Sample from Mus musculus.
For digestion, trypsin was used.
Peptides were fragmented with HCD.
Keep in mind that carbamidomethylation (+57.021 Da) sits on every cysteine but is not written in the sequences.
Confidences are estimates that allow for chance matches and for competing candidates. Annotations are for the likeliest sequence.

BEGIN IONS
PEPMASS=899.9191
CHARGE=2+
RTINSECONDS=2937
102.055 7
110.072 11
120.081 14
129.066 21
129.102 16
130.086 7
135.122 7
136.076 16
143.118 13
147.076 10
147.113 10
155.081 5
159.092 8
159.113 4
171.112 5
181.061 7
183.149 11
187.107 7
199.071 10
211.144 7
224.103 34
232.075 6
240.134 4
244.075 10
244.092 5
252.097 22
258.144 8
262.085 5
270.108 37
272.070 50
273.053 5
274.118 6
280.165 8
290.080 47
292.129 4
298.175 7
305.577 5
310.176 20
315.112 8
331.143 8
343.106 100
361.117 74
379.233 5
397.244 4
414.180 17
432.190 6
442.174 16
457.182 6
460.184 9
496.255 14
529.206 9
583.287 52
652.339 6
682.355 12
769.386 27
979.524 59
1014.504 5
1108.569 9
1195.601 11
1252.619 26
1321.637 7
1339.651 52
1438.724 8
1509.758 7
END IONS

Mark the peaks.
| m/z | ion |
|---|---|
| 147.113 | y1 +K |
| 310.176 | y2 +Y |
| 496.255 | y3 +W |
| 583.287 | y4 +S |
| 682.355 | y5 +V |
| 769.386 | y6 +S |
| 979.524 | y8 +PI |
| 1108.569 | y9 +E |
| 1195.601 | y10 +S |
| 1252.619 | y11 +G |
| 1339.651 | y12 +S |
| 1438.724 | y13 +V |
| 1509.758 | y14 +A |
| 290.080 | b2 +EC |
| 361.117 | b3 +A |
| 460.184 | b4 +V |
| 129.102 | y1-H2O |
| 130.086 | y1-NH3 |
| 1321.637 | y12-H2O |
| 272.070 | b2-H2O |
| 343.106 | b3-H2O |
| 442.174 | b4-H2O |
| 529.206 | b5-H2O |
| 102.055 | a1 |
| 262.085 | a2 |
| 432.190 | a4 |
| 143.118 | AV-CO internal |
| 159.113 | VS-CO internal |
| 171.112 | AV internal |
| 183.149 | PI-CO internal |
| 187.107 | VS internal |
| 211.144 | PI internal |
| 232.075 | CA internal |
| 240.134 | AVS-H2O internal |
| 258.144 | AVS internal |
| 274.118 | SW internal |
| 280.165 | PIS-H2O internal |
| 298.175 | PIS internal |
| 331.143 | CAV internal |
| 397.244 | PISV internal |
| 136.076 | Imm-Y |
| 159.092 | Imm-W |

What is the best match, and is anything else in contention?
ECAVSGSEPISVSWYK (confidence 0.99)

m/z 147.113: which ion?
m/z 147.113 is labelled y1, which refers to the last residue (K), charge 1+.

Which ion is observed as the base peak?
Ion: b3-H2O. m/z: 343.106. Corresponds to the first 3 residues (ECA), charge 1+ after loss of water.

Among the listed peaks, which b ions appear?
b2, b3 and b4.

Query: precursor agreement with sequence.
Using the theoretical m/z of 899.9195, one obtains an error of -0.4 ppm.